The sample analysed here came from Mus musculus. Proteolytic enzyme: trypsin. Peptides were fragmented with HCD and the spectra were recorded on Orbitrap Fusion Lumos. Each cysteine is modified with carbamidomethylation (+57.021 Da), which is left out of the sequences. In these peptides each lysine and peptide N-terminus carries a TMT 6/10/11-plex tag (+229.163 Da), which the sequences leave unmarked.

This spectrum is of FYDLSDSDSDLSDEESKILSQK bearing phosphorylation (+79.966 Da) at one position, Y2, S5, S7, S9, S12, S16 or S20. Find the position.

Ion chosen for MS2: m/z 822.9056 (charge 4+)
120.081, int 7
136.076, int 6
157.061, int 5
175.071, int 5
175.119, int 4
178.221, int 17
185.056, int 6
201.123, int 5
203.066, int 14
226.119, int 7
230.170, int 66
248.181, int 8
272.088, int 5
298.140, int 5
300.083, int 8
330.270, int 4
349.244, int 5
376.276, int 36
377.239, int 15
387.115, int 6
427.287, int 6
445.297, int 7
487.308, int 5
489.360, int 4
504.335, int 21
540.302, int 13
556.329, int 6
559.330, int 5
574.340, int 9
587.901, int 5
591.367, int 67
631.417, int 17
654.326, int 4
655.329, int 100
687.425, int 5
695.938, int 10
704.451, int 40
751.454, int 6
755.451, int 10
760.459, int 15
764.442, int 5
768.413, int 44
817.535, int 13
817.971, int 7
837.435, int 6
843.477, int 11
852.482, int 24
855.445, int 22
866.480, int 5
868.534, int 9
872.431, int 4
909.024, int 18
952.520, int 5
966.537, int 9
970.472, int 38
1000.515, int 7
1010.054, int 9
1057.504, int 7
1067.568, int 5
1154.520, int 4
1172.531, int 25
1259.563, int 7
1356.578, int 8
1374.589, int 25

It sits on S12: FYDLSDSDSDLS[Phospho]DEESKILSQK. ion(s): b9 at 1259.563 and b10 at 1374.589 | fits: S12 | does not fit: S9. Ion evidence (y7^2+ at 631.417, y8^2+ at 695.938 and y9^2+ at 760.459) fits S12, not S16. There is a fit between b7 at 1057.504, b8 at 1172.531 and b10 at 1374.589 and S12, and none between b7 at 1057.504, b8 at 1172.531 and b10 at 1374.589 and S7.

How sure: firm, 99%
Fragment assignments:
376.276 → y1 +K
504.335 → y2 +Q
591.367 → y3 +S
704.451 → y4 +L
817.535 → y5 +I
587.901 → y6^2+ +K
631.417 → y7^2+ +S
695.938 → y8^2+ +E
760.459 → y9^2+ +E
817.971 → y10^2+ +D
377.239 → b1 +F
540.302 → b2 +Y
655.329 → b3 +D
768.413 → b4 +L
855.445 → b5 +S
970.472 → b6 +D
1057.504 → b7 +S
1172.531 → b8 +D
1259.563 → b9 +S
1374.589 → b10 +D
487.308 → y2-NH3
574.340 → y3-NH3
687.425 → y4-NH3
751.454 → y9-H2O^2+
852.482 → y11-H3PO4^2+
909.024 → y12-H3PO4^2+
966.537 → y13-H3PO4^2+
1010.054 → y14-H3PO4^2+
1067.568 → y15-H3PO4^2+
837.435 → b5-H2O
1154.520 → b8-H2O
1356.578 → b10-H2O
349.244 → a1
175.071 → internal SD-CO
185.056 → internal SD-H2O
201.123 → internal LS
203.066 → internal SD
427.287 → internal SK-H2O
445.297 → internal SK
120.081 → immonium F
136.076 → immonium Y
230.170 → whole tag